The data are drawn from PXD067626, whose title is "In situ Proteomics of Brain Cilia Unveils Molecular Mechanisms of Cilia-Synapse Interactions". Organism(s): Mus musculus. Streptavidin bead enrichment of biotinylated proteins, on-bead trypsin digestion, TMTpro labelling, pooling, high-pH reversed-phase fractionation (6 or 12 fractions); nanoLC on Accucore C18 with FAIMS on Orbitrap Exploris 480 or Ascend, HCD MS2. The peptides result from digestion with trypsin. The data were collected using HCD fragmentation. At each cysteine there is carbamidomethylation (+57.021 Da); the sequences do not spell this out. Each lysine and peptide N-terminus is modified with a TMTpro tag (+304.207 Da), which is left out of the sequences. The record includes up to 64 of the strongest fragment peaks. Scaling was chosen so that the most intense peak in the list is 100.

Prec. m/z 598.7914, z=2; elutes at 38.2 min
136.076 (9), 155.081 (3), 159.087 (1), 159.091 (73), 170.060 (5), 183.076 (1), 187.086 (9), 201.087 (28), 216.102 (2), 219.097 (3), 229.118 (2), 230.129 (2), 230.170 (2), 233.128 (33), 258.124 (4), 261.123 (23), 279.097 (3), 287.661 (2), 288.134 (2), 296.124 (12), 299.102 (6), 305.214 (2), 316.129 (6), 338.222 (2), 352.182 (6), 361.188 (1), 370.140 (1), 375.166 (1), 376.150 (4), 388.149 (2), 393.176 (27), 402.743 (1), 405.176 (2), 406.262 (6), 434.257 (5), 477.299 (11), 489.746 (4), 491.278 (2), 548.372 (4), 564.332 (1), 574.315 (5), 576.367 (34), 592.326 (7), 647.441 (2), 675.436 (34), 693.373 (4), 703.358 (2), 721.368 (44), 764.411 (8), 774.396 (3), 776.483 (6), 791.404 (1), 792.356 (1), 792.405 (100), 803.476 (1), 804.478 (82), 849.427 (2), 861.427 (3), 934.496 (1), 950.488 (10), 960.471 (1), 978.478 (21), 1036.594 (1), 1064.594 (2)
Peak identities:
  219.097 y_2 +EA
  405.176 y_3 +W
  434.257 b_1 +E
  491.278 b_2 +G
  592.326 b_3 +T
  721.368 b_4 +E
  792.405 b_5 +A
  978.478 b_6 +W
  201.087 y_2-H2O
  574.315 b_3-H2O
  703.358 b_4-H2O
  774.396 b_5-H2O
  960.471 b_6-H2O
  406.262 a_1
  564.332 a_3
  693.373 a_4
  764.411 a_5
  950.488 a_6
  230.129 internal-AW-CO
  258.124 internal-AW
  288.134 internal-WE-CO
  316.129 internal-WE
  159.091 immonium W
  305.214 intact tag
Ranking:
1. EGTEAWEA - high
Modified residues: only the fixed ones
Monoisotopic mass: 1195.5682 Da
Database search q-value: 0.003
Source protein: Cytoplasmic dynein 1 heavy chain 1 (Dync1h1, Q9JHU4)